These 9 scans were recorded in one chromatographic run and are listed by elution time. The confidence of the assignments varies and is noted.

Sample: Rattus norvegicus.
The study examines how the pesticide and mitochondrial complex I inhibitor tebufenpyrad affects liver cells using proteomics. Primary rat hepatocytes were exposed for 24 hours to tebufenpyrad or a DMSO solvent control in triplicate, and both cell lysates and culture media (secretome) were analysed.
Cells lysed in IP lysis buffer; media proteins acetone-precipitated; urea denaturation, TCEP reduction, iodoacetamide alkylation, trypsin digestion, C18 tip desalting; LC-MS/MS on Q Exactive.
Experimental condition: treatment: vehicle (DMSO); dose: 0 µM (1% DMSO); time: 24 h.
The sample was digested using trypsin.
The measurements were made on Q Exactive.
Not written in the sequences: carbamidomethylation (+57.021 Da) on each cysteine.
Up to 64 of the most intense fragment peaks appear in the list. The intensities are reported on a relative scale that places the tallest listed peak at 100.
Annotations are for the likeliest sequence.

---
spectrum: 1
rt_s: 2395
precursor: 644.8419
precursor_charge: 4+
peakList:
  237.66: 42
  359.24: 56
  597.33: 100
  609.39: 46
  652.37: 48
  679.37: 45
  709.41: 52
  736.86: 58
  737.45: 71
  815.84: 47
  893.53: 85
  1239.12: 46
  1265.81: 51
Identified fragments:
893.53: y8
737.45: y6
359.24: y3
609.39: y5
Proposed sequence: KKSQIQEYVDYNGGAGVQHIALR isolated at M+2
Chance of being right: 40%
Other possibilities: KKSQIQEYVDYN(deam)GGAGVQHIALR isolated at M+1 (prob. 20%)

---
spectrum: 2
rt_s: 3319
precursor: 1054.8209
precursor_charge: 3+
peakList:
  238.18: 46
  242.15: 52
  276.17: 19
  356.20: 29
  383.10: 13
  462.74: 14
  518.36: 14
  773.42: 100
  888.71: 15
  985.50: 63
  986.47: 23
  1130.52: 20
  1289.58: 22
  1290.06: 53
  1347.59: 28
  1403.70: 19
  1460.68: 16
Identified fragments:
773.42: y7
985.50: y9
242.15: b2
356.20: b3
1289.58: y23²⁺
1130.52: y20²⁺
276.17: y2
1460.68: y26²⁺
Proposed sequence: LQNLDGTCADSYSFVFSRDPN(deam)GLTPETR isolated at M+1
Chance of being right: 65%

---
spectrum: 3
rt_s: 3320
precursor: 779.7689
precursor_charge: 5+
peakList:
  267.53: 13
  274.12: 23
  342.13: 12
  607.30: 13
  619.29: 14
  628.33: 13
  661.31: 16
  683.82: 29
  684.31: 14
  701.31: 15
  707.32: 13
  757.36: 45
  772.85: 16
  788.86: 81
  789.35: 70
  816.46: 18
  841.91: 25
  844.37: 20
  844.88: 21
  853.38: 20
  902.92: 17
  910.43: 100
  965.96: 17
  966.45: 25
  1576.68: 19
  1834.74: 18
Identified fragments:
910.43: y15²⁺
757.36: b13²⁺
683.82: b12²⁺
966.45: y16-NH3²⁺
274.12: b2
965.96: y16-H2O²⁺
619.29: b11²⁺
607.30: y15³⁺
Proposed sequence: LCMAALSHQPQEFPAYVEPTNDEICEAFRKDPK isolated at M+3
Chance of being right: 55%

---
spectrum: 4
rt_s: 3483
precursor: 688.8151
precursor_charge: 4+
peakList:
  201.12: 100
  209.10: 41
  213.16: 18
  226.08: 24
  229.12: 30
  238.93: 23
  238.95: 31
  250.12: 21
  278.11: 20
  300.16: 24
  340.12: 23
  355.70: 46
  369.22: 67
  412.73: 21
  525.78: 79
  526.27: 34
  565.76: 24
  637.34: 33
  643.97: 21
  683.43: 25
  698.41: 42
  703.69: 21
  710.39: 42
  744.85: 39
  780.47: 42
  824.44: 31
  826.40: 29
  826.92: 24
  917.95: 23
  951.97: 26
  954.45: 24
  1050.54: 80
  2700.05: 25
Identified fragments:
1050.54: y8
525.78: y8²⁺
355.70: y5²⁺
710.39: y5
744.85: y11²⁺
824.44: y6
951.97: y14²⁺
226.08: b2-H2O
340.12: b3-H2O
412.73: y6²⁺
Proposed sequence: ENNNVNYDWIHWDPENPYKFR isolated at M+2
Chance of being right: 70%
Other possibilities: ENNNVN(deam)YDWIHWDPENPYKFR isolated at M+1 (prob. 10%); ENNN(deam)VNYDWIHWDPENPYKFR isolated at M+1 (prob. 5%)

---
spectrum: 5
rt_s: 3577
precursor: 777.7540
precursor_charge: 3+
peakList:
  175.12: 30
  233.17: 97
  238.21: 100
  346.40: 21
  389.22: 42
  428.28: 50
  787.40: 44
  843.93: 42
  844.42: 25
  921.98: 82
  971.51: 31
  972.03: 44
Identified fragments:
233.17: a2
921.98: y16²⁺
428.28: y3
787.40: y13²⁺
389.22: b3
843.93: y14²⁺
971.51: y17²⁺
175.12: y1
Proposed sequence: FIQVGVISWGVVDVCKDPRR isolated at M+1
Chance of being right: 90%

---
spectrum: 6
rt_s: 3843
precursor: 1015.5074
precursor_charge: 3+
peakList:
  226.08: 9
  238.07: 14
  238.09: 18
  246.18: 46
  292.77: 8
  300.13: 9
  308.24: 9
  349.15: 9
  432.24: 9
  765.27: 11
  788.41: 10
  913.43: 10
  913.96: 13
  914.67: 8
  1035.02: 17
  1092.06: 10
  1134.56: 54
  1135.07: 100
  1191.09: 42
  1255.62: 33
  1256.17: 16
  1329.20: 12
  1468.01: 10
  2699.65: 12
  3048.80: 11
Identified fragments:
1135.07: y21²⁺ iso1
1134.56: y21²⁺
246.18: y2
1191.09: y22²⁺
913.43: y17²⁺
788.41: y15²⁺
300.13: b3
349.15: int NSF
432.24: y4
Proposed sequence: GQNSFQISLEISYMGSRPASNMVIADVK isolated at M+2
Chance of being right: 80%
Other possibilities: GQNSFQ(deam)ISLEISYMGSRPASNMVIADVK isolated at M+1 (prob. 5%)

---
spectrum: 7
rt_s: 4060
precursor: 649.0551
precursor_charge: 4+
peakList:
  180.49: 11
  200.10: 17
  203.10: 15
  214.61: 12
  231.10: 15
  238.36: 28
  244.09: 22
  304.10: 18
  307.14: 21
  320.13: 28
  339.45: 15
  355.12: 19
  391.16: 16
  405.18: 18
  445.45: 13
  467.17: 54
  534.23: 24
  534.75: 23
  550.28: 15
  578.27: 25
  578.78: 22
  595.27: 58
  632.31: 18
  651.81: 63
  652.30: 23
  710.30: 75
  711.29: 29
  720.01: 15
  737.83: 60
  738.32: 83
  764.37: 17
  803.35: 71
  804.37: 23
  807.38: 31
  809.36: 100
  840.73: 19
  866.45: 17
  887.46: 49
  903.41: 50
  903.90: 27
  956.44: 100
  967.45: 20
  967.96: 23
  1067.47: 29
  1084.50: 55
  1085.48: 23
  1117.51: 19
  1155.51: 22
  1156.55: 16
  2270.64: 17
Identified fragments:
956.44: y7
809.36: y6
710.30: y5
803.35: y13²⁺
651.81: y10²⁺
737.83: y12²⁺
595.27: y4
1084.50: y8
467.17: y3
903.41: y15²⁺
887.46: b8
1067.47: y8-NH3
320.13: int GDF
578.27: y9²⁺
534.23: y8-NH3²⁺
578.78: b11-H2O²⁺
244.09: int DQ
307.14: y2
967.45: y16²⁺
840.73: y21³⁺
405.18: y6²⁺
200.10: int AQ
1156.55: b11-H2O
203.10: int TE-CO
550.28: b10-H2O²⁺
231.10: int TE
Proposed sequence: ATEDQLKTVMGDFAQFVDKCCK isolated at M+2
Chance of being right: 99%

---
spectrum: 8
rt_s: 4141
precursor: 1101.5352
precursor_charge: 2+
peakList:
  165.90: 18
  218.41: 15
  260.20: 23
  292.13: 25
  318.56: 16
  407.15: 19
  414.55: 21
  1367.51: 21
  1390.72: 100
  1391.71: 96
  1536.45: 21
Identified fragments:
1390.72: y12
260.20: y2
407.15: int YQD
Proposed sequence: LSYQDGFPGTEISCWTVKI isolated at M+1
Chance of being right: 60%

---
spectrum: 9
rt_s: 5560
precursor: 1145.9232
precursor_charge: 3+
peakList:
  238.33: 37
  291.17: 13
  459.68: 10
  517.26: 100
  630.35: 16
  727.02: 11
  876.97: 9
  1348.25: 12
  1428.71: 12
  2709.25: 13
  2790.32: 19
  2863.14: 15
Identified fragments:
517.26: y5
630.35: y6
291.17: y3
Proposed sequence: SPGVLAGRPFFDAIFTQLNCQVSWLLPEGSK isolated at M+1
Chance of being right: 50%
Other possibilities: SPGVLAGRPFFDAIFTQLN(deam)CQVSWLLPEGSK (prob. 5%)